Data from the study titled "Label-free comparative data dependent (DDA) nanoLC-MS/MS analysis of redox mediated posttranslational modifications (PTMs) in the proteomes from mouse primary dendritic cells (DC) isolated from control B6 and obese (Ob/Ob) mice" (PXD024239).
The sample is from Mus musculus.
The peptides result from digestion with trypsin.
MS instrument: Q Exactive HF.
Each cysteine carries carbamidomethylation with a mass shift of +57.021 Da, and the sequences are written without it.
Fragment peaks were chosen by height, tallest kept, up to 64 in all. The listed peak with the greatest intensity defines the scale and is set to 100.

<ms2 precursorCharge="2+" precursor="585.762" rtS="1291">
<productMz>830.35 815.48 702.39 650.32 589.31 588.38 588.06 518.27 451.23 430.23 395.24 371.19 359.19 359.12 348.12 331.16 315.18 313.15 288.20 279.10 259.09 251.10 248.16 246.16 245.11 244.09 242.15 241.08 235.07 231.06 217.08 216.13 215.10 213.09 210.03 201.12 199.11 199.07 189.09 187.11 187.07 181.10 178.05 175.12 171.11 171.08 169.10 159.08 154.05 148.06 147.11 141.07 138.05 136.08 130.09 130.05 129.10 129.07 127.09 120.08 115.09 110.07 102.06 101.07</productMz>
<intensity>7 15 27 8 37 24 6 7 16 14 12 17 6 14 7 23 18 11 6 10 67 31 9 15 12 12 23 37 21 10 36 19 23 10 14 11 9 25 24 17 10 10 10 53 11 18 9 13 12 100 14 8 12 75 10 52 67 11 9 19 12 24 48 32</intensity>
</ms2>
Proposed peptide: SKDVVDYSEE
How sure: low, 60%
Observed mass: 1169.509 Da
Interpreted peaks: 102.06 (E immonium); 130.05 (y(1)-18); 136.08 (Y immonium); 148.06 (y(1)); 199.11 (b(2)-17); 216.13 (b(2)); 259.09 (y(2)-18); 313.15 (b(3)-18); 331.16 (b(3)); 430.23 (b(4))